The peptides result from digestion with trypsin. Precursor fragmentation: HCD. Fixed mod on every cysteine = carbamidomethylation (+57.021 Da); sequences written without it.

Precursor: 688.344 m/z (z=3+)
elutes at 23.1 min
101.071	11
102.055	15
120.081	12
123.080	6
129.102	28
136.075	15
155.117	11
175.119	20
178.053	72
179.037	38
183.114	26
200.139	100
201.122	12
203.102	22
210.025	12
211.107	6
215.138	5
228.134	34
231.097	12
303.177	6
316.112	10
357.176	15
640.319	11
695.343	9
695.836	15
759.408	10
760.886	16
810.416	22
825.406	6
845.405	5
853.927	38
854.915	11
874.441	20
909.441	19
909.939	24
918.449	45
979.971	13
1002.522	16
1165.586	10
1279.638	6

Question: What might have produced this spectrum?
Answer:
  NLEGEIQNYKDEAQKQR (99%)

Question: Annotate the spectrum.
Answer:
101.071  immonium Q
102.055  immonium E
136.075  immonium Y
175.119  y1
200.139  a2
211.107  b2-NH3
228.134  b2
303.177  y2
316.112  int EGE
357.176  b3
640.319  y10++
695.343  y11-H2O++
695.836  y11-NH3++
759.408  y6
760.886  y12++
825.406  y13++
845.405  y14-NH3++
853.927  y14++
874.441  y7
909.441  y15-H2O++
909.939  y15-NH3++
918.449  y15++
1002.522  y8
1165.586  y9
1279.638  y10

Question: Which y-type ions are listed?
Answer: y1, y2, y6, y7, y8, y9, y10, y12, y13, y14 and y15.

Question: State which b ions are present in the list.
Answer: b2 and b3.

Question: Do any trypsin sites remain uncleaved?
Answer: Missed sites: 2, after K10 and K15.

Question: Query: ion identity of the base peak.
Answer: The ion at m/z 200.139 is a2, corresponding to the first 2 residues (NL), charge 1+, minus CO.